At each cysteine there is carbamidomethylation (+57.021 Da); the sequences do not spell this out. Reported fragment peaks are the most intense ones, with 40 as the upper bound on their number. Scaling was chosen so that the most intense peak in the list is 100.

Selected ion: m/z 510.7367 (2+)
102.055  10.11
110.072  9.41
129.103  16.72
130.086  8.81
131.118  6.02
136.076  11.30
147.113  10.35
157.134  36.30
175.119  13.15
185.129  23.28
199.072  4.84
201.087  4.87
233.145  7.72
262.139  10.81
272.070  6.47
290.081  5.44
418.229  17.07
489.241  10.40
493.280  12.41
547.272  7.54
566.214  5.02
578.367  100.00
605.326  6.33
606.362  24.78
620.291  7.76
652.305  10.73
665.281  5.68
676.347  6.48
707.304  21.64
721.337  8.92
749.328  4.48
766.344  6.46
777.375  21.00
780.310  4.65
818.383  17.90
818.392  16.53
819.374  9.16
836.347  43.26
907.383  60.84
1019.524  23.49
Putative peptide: IAECEGVDK (secure)
Mods: only the fixed ones; Elemental formula: C41H69N11O17S; Monoisotopic mass: 1019.4594 Da; Explained intensity: 42%; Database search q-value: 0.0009; Taxon: Trypanosoma brucei; Measured neutral mass: 1019.459 Da
Peak annotations: imm. E = 102.055, y1-H2O = 129.103, y1-NH3 = 130.086, y1 = 147.113, a2 = 157.134, b2 = 185.129, y2 = 262.139, y4 = 418.229, y5 = 547.272, y6 = 707.304, y7 = 836.347, y8 = 907.383

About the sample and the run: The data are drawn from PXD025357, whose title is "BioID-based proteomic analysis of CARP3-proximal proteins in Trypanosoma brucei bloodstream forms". The sample was taken from Trypanosoma brucei. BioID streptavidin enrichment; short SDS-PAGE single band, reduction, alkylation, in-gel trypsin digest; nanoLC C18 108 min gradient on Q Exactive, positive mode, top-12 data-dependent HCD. Sample details: material: cells; time: bloodstream form. Protein digestion was performed with trypsin. Instrument used: Q Exactive. Note that fragments of known charge are reported as if singly charged.